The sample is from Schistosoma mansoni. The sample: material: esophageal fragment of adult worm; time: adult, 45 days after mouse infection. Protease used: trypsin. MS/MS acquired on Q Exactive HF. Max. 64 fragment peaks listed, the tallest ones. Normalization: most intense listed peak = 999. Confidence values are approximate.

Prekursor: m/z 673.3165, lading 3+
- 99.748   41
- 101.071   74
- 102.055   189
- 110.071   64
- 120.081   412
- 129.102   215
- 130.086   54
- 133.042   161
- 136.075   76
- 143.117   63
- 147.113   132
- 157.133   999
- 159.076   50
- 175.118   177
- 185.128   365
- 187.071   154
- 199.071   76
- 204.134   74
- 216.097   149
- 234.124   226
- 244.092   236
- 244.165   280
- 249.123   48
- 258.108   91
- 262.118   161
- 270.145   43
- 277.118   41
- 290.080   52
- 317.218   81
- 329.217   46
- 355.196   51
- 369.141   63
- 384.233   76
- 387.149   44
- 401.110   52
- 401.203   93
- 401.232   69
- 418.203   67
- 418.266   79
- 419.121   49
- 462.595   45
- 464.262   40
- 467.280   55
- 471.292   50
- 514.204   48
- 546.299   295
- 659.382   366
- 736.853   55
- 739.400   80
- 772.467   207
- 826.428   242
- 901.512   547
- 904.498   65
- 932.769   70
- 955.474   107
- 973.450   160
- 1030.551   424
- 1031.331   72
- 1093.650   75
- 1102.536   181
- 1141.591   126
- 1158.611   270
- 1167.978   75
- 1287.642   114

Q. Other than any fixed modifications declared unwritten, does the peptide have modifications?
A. Yes. Modification list: carbamidomethylation on C6.

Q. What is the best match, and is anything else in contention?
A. AIADAC[Carbamidomethyl]EEQEEILKQDR
Probability: 0.90

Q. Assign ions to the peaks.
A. 175.118 = y1, 418.203 = y3, 546.299 = y4, 659.382 = y5, 772.467 = y6, 901.512 = y7, 1030.551 = y8, 1158.611 = y9, 1287.642 = y10, 185.128 = b2, 1141.591 = y9-NH3, 157.133 = a2, 159.076 = internal-AD-CO, 187.071 = internal-AD, 216.097 = internal-QD-CO, 244.092 = internal-QD, 258.108 = internal-EQ, 290.080 = internal-C[Carbamidomethyl]E, 369.141 = internal-EEQ-H2O, 387.149 = internal-EEQ, 401.110 = internal-C[Carbamidomethyl]EE-H2O, 419.121 = internal-C[Carbamidomethyl]EE, 101.071 = imm Q, 102.055 = imm E, 133.042 = imm C(cam)

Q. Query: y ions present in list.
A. y1, y3, y4, y5, y6, y7, y8, y9 and y10.